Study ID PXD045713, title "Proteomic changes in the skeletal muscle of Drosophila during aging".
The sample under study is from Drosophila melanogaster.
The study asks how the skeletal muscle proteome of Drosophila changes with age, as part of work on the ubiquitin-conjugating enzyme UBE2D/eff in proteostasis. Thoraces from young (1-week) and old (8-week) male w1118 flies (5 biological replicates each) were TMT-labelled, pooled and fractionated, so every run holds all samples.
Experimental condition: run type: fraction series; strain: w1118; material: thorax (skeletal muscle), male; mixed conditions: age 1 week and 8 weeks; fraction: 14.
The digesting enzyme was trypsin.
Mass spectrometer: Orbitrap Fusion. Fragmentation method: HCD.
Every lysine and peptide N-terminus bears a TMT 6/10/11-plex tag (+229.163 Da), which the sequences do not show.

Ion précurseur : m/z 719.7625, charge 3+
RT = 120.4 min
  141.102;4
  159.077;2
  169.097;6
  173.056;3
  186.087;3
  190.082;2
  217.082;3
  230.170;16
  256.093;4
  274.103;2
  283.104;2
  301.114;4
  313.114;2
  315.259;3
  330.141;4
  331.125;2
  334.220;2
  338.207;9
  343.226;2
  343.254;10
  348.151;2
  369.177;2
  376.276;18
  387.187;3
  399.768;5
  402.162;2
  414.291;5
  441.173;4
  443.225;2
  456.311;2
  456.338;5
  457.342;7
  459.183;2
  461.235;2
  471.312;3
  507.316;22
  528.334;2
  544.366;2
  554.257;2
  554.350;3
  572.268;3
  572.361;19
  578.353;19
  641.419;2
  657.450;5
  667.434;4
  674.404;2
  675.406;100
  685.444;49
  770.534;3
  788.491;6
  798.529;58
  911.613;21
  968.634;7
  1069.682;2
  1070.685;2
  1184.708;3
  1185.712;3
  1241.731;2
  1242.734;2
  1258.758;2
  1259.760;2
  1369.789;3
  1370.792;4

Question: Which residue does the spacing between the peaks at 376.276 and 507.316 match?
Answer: Peak-to-peak difference 131.040; matches methionine (M), residue mass 131.040.

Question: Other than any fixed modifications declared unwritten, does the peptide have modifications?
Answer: No.

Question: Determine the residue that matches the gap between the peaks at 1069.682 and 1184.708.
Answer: The gap equals 115.026 and corresponds to aspartate (D), which has a residue mass of 115.027.

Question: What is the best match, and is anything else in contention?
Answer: LAGTLLLGTDGQIPAMK
Chance of being right: 99%

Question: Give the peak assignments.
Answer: 141.102 (PA-CO internal), 159.077 (GT internal), 169.097 (PA internal), 173.056 (DG internal), 186.087 (GQ internal), 217.082 (TD internal), 230.170 (intact tag), 256.093 (GTD-H2O internal), 274.103 (GTD internal), 301.114 (DGQ internal), 315.259 (a(1)+), 331.125 (GTDG internal), 338.207 (y(4)++), 343.254 (b(1)+), 376.276 (y(1)+), 387.187 (LGTD internal), 402.162 (TDGQ internal), 414.291 (b(2)+), 471.312 (b(3)+), 507.316 (y(2)+), 544.366 (a(4)+), 554.350 (b(4)-H2O+), 572.361 (b(4)+), 578.353 (y(3)+), 657.450 (a(5)+), 667.434 (b(5)-H2O+), 675.406 (y(4)+), 685.444 (b(5)+), 770.534 (a(6)+), 788.491 (y(5)+), 798.529 (b(6)+), 911.613 (b(7)+), 968.634 (b(8)+), 1069.682 (b(9)+), 1070.685 (b(9)+ iso1), 1184.708 (b(10)+), 1185.712 (b(10)+ iso1), 1241.731 (b(11)+), 1242.734 (b(11)+ iso1), 1369.789 (b(12)+), 1370.792 (b(12)+ iso1)

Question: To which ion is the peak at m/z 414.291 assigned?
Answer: Peak at m/z 414.291, assigned b(2)+: the first 2 residues (LA), charge 1+.

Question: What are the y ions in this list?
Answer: y1, y2, y3, y4 and y5.

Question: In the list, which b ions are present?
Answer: b1, b2, b3, b4, b5, b6, b7, b8, b9, b10, b11 and b12.